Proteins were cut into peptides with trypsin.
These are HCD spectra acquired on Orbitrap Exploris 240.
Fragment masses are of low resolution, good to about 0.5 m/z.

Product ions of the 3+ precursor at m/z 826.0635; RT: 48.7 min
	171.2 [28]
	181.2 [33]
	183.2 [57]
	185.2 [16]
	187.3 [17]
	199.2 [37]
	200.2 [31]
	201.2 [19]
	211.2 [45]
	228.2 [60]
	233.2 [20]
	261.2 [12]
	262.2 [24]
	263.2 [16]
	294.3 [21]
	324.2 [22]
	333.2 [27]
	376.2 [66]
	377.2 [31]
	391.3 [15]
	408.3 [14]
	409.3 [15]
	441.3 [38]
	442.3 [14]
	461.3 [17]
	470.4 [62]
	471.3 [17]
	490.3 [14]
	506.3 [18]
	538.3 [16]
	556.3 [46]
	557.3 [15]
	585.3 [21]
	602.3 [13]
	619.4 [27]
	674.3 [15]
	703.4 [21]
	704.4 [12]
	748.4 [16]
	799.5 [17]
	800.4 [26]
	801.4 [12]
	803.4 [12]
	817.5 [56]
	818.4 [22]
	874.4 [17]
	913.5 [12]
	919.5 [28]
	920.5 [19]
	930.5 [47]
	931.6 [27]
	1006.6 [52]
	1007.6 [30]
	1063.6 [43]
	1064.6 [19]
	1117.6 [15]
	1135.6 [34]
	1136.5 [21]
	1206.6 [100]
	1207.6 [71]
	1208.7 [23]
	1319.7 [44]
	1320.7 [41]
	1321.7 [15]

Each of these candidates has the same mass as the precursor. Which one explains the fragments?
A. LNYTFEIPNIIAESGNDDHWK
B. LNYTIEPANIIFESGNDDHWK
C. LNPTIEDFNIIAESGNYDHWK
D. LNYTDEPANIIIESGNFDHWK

LNPTIEDFNIIAESGNYDHWK (C). Per candidate, the matched b and y ions number 6 for A, 6 for B, 11 for C and 5 for D.

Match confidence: confident
Ion assignments: y2 (333.2), y3 (470.4), y4 (585.3), y5 (748.4), y7 (919.5), y8 (1006.6), y9 (1135.6), y10 (1206.6), y11 (1319.7), b2 (228.2), b8 (930.5), y9-18 (1117.6), b2-17 (211.2), b4-18 (408.3), b4-17 (409.3), b8-17 (913.5), b19-18(2+) (1063.6), y3 M+1 (471.3), y7 M+1 (920.5), b8 M+1 (931.6), y8 M+1 (1007.6), y9 M+1 (1136.5), y10 M+1 (1207.6), y11 M+1 (1320.7)